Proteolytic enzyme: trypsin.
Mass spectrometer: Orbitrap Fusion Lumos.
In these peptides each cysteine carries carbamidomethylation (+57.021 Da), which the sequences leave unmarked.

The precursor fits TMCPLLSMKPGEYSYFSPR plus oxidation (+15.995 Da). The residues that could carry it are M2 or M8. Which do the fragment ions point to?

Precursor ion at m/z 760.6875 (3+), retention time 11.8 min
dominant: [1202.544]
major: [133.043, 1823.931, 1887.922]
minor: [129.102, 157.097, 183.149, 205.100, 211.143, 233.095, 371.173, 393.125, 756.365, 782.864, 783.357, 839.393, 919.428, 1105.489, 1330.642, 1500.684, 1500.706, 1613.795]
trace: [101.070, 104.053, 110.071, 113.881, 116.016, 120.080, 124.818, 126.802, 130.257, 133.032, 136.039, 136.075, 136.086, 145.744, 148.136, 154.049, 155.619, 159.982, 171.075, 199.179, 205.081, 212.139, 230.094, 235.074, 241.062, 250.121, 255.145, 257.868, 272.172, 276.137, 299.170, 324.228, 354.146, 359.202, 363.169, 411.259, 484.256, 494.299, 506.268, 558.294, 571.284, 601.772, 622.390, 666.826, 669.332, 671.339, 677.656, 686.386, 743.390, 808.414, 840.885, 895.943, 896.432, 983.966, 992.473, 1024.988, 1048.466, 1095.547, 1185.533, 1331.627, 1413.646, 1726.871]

b2 at 233.095, y14++ at 839.393 and y16 at 1887.922 can be matched with the modification on M8, but not with it on M2. The modified residue is M8: TMCPLLSM[Oxidation]KPGEYSYFSPR.

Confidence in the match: 99%
Fragment assignments:
272.172  y2
359.202  y3
506.268  y4
669.332  y5
756.365  y6
919.428  y7
1048.466  y8
1105.489  y9
1202.544  y10
601.772  y10++
1330.642  y11
782.864  y13++
839.393  y14++
895.943  y15++
1887.922  y16
233.095  b2
393.125  b3
255.145  y2-NH3
1185.533  y10-NH3
1500.706  y13-CH4SO
1613.795  y14-CH4SO
1726.871  y15-CH4SO
1823.931  y16-CH4SO
205.100  a2
183.149  int(PL-CO)
211.143  int(PL)
235.074  int(SM[Oxidation])
276.137  int(M[Oxidation]K)
324.228  int(PLL)
363.169  int(SM[Oxidation]K)
371.173  int(CPL)
411.259  int(PLLS)
484.256  int(CPLL)
558.294  int(PLLSM[Oxidation])
686.386  int(PLLSM[Oxidation]K)
104.053  Imm-M
120.080  Imm-F
133.043  Imm-C(cam)
136.075  Imm-Y